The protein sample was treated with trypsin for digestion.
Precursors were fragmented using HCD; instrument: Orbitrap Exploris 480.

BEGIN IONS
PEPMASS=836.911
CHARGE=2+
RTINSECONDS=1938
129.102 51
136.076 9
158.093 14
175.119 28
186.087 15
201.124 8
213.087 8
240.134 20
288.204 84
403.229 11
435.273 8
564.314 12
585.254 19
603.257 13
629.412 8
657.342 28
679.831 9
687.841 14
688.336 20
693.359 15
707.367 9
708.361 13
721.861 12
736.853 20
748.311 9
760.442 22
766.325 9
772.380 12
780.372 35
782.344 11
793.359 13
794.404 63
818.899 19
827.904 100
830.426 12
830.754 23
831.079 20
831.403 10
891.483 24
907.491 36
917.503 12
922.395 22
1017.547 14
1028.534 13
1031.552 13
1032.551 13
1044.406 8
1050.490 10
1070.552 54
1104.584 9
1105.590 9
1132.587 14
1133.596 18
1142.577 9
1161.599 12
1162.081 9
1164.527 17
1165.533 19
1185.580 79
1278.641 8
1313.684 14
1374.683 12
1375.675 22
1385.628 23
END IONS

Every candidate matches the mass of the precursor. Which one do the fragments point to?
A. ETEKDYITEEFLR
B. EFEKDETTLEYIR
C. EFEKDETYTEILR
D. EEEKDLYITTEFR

The answer is A.

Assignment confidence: 0.99
Fragment ions: 136.076 is Y immonium; 158.093 is y1-NH3; 175.119 is y1; 213.087 is b2-H2O; 288.204 is y2; 435.273 is y3; 564.314 is y4; 585.254 is b5-H2O; 603.257 is b5; 657.342 is y10(2+); 693.359 is y5; 721.861 is y11(2+); 748.311 is b6-H2O; 766.325 is b6; 772.380 is y12(2+); 794.404 is y6; 827.904 is parent-H2O(2+); 907.491 is y7; 1070.552 is y8; 1185.580 is y9; 1313.684 is y10; 1385.628 is b11